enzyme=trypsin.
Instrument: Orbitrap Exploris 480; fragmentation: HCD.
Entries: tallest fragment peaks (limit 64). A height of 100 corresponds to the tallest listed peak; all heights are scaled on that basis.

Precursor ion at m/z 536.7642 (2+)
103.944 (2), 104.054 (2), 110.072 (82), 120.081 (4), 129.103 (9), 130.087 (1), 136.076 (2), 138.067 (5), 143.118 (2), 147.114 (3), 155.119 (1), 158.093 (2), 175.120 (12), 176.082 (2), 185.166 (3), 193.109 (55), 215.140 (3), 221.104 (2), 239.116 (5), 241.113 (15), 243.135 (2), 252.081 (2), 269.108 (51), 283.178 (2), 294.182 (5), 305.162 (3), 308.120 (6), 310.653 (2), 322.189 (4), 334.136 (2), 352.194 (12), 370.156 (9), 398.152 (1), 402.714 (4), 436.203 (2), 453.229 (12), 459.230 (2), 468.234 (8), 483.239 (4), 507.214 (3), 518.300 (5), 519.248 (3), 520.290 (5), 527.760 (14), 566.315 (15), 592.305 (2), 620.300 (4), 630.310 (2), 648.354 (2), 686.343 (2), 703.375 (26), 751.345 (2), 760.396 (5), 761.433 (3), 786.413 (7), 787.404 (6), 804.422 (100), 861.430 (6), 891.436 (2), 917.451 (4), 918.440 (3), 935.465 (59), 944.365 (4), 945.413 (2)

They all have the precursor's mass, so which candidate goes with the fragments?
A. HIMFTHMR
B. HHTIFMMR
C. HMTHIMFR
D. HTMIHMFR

HMTHIMFR, choice C.

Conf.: 99%
Marked peaks:
  804.422 y6
  110.072 Imm-H
  935.465 y7
  269.108 b2
  703.375 y5
  566.315 y4
  241.113 a2
  527.760 parent-H2O++
  352.194 y5++
  175.120 y1
  453.229 y3
  370.156 b3
  468.234 y7++
  786.413 y6-H2O
  239.116 int. TH
  120.081 Imm-F
  483.239 int. MTHI
  322.189 y2
  917.451 y7-H2O
  402.714 y6++
  620.300 b5
  507.214 b4
  305.162 y2-NH3
  918.440 y7-NH3
  221.104 int. TH-H2O
  592.305 a5
  104.054 Imm-M
  751.345 b6
  459.230 y7-H2O++
  686.343 y5-NH3
  436.203 y3-NH3
  158.093 y1-NH3
  310.653 b5++